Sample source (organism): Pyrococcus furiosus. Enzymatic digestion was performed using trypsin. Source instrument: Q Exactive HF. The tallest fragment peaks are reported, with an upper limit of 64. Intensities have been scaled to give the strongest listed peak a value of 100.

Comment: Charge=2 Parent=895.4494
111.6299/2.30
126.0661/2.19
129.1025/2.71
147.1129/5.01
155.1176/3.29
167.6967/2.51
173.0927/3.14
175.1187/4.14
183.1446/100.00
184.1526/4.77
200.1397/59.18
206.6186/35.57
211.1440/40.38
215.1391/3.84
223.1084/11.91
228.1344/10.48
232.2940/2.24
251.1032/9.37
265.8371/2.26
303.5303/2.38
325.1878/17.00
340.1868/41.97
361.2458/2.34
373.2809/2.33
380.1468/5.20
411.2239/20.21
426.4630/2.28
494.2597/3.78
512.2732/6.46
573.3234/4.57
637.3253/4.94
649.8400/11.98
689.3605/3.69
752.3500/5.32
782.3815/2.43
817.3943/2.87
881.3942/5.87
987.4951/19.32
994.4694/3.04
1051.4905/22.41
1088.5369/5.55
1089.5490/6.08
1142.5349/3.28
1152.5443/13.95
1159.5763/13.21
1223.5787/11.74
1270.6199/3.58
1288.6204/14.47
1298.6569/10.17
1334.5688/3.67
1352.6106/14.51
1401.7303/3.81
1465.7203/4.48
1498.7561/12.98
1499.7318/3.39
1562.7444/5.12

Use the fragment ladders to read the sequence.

For precursor m/z 895.4494 and charge 2+: neutral mass 1788.884 Da.

The y ladder begins at 19.018 (water plus a proton) and is read from the C-terminus:
y1 147.1129: +128.0951 = K
y3 361.2458: +214.1329 = a gap that may be L/I + T (this step gives no order)
y5 637.3253: +276.0795 = a gap that may be E + M(+15.99) (this step gives no order)
y6 752.3500: +115.0247 = D
y7 881.3942: +129.0442 = E
y8 994.4694: +113.0752 = L/I
y9 1051.4905: +57.0211 = G
y10 1152.5443: +101.0538 = T
y11 1223.5787: +71.0344 = A
y12 1352.6106: +129.0319 = E
y14 1562.7444: +210.1338 = a gap that may be L/I + P (this step gives no order)
Subtract the last y ion from the whole peptide (MH+): 227.15 = a gap that may be A + R, or K + V (this step gives no order)

b fragments, read from the N-terminus, starting with one proton (1.007):
b2 228.1344: +227.1271 = a gap that may be A + R, or L/I + N, or Q + V (this step gives no order)
b3 325.1878: +97.0534 = P

Given the precursor mass, the b ion at 325.1878 and the y ion at 1352.6106 break bonds that are 113.10 apart: L/I

Combined: <gap 227.1271>PLEATGLED<gap 276.0795><gap 214.1329>K. These steps give only the mass of each gap. Leu and Ile weigh the same, so both are written L.

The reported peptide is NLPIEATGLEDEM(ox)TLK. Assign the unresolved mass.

The gap of 227.1271 is NL, calculated 227.127.
The gap of 276.0795 is EM(ox), calculated 276.078.
The gap of 214.1329 is TL, calculated 214.132.
Its calculated mass is 1788.882 Da, and the precursor gives 1788.884.

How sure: 99%
Peak annotations:
147.1129,y1 +K
361.2458,y3 +TL
637.3253,y5 +EM(ox)
752.3500,y6 +D
881.3942,y7 +E
994.4694,y8 +L
1051.4905,y9 +G
1152.5443,y10 +T
1223.5787,y11 +A
1352.6106,y12 +E
1465.7203,y13 +I
1562.7444,y14 +P
228.1344,b2 +NL
325.1878,b3 +P
129.1025,y1-H2O
573.3234,y5-CH4SO
817.3943,y7-CH4SO
987.4951,y9-CH4SO
1288.6204,y12-CH4SO
1498.7561,y14-CH4SO
200.1397,a2
340.1868,internal-PIE
411.2239,internal-PIEA
512.2732,internal-PIEAT